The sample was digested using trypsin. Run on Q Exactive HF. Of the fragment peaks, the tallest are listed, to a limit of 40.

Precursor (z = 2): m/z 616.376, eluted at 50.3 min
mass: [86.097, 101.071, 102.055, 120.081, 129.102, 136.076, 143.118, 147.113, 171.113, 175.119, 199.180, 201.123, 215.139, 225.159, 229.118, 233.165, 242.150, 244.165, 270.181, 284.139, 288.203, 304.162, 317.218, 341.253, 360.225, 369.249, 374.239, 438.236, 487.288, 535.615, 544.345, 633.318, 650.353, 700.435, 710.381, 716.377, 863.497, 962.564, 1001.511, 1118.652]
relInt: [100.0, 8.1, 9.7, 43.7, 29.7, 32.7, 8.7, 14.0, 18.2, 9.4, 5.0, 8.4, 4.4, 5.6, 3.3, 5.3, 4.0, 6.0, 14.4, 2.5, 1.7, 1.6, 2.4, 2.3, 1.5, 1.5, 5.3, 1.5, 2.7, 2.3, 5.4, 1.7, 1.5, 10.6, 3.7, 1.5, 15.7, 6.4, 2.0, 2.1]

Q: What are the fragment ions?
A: 147.113 = y1 +K, 317.218 = y3 +GI, 374.239 = y4 +G, 544.345 = y6 +GI, 700.435 = y8 +GV, 863.497 = y9 +Y, 962.564 = y10 +V, 1118.652 = y12 +GV, 171.113 = b2 +IG, 270.181 = b3 +V, 369.249 = b4 +V, 129.102 = y1-H2O, 143.118 = a2, 341.253 = a4, 86.097 = Imm-L/I, 136.076 = Imm-Y

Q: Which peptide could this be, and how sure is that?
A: IGVVYGVGIGGIK (confident)

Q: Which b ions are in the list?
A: b2, b3 and b4.

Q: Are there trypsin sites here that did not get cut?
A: No.

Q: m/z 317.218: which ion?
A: Peak m/z 317.218 -> y3: the last 3 residues (GIK), charge 1+.

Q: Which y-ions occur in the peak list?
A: y1, y3, y4, y6, y8, y9, y10 and y12.